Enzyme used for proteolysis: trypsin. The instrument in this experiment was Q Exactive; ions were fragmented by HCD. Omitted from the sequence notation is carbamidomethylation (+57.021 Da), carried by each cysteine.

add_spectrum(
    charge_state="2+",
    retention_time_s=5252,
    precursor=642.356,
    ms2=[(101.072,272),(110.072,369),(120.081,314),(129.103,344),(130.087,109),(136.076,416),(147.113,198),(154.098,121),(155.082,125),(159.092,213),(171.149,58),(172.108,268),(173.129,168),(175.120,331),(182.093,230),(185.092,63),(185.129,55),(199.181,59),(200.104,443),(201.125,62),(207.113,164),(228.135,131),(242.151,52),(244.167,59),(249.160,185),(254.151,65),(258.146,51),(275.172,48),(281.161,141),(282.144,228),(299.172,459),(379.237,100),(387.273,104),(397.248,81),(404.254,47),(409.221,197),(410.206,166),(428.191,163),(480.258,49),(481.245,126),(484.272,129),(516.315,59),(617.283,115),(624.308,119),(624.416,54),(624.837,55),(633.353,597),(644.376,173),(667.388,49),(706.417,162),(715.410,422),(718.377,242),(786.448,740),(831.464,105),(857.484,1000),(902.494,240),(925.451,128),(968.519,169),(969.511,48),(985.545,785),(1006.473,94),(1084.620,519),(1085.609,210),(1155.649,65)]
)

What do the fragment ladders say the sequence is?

The 2+ precursor at m/z 642.356 corresponds to a neutral mass of 1282.697 Da.

y ions, from the C-terminus, starting at water plus a proton (19.018):
y1 175.120: +156.102 = R
y3 387.273: +212.153 = maybe L/I + V; order not shown
y4 516.315: +129.042 = E
y5 644.376: +128.061 = Q
y6 715.410: +71.034 = A
y7 786.448: +71.038 = A
y8 857.484: +71.036 = A
y9 985.545: +128.061 = Q
y10 1084.620: +99.075 = V
y11 1155.649: +71.029 = A
Between the last y ion and the whole peptide (MH+): 128.06 = Q

We read the b series from the N-terminus, starting from a proton (1.007):
b2 200.104: +199.097 = maybe A + Q; order not shown
b3 299.172: +99.068 = V

What the steps support is QAVQAAAQE[gap 212.153]R; they leave the rest open.

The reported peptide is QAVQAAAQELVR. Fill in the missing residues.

212.153 Da is LV, whose residues add up to 212.152.
Its calculated mass is 1282.699 Da, and the precursor gives 1282.697.

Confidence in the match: confident
Peaks accounted for: 101.072 is a(1), 172.108 is a(2), 175.120 is y(1), 182.093 is b(2)-H2O, 200.104 is b(2), 228.135 is internal VQ, 281.161 is b(3)-H2O, 282.144 is b(3)-NH3, 299.172 is b(3), 387.273 is y(3), 409.221 is b(4)-H2O, 410.206 is b(4)-NH3, 480.258 is b(5)-H2O, 481.245 is b(5)-NH3, 484.272 is y(9)-H2O++, 516.315 is y(4), 633.353 is parent-H2O++, 644.376 is y(5), 715.410 is y(6), 786.448 is y(7), 857.484 is y(8), 968.519 is y(9)-NH3, 985.545 is y(9), 1084.620 is y(10), 1155.649 is y(11)